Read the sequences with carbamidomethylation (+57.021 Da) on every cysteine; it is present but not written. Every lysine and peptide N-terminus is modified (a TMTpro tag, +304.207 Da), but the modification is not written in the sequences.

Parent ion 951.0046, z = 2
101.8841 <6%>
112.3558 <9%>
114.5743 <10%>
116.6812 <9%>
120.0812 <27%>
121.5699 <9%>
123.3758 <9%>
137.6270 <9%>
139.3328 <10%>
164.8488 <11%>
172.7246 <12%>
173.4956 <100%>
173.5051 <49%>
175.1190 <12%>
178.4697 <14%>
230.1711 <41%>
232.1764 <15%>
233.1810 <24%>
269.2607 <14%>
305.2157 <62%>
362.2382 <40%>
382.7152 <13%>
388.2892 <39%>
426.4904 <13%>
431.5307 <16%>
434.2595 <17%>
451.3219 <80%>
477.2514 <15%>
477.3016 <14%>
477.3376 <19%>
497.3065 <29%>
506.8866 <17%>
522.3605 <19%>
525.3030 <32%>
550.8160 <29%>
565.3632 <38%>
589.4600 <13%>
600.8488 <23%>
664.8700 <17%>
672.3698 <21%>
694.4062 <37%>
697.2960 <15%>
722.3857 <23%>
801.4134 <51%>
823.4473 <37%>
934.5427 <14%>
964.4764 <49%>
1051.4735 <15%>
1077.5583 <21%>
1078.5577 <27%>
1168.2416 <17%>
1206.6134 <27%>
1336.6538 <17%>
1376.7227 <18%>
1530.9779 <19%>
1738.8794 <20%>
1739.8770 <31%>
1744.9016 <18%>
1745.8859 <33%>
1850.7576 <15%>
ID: GYFEYIEENK picked at isotope +1
P(correct): 90%
Modifications: only the fixed ones
Formula: C76[13C]14H132N14[15N]4O26
Intensity explained: 40%
Stretches of unproven order: none
Fragment annotation: immonium F at 120.0812; whole tag at 305.2157; b1 at 362.2382; y1 at 451.3219; a2 at 497.3065; b2 at 525.3030; y2 at 565.3632; b3 at 672.3698; y3 at 694.4062; b4 at 801.4134; y4 at 823.4473; b5 at 964.4764; b6 at 1077.5583; b6 M+1 at 1078.5577; b7 at 1206.6134

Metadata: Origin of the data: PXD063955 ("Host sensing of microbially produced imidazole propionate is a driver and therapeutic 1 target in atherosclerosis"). Species of origin: Mus musculus. The protein sample was treated with trypsin for digestion. Tandem mass spectra were obtained on Orbitrap Fusion by means of HCD fragmentation.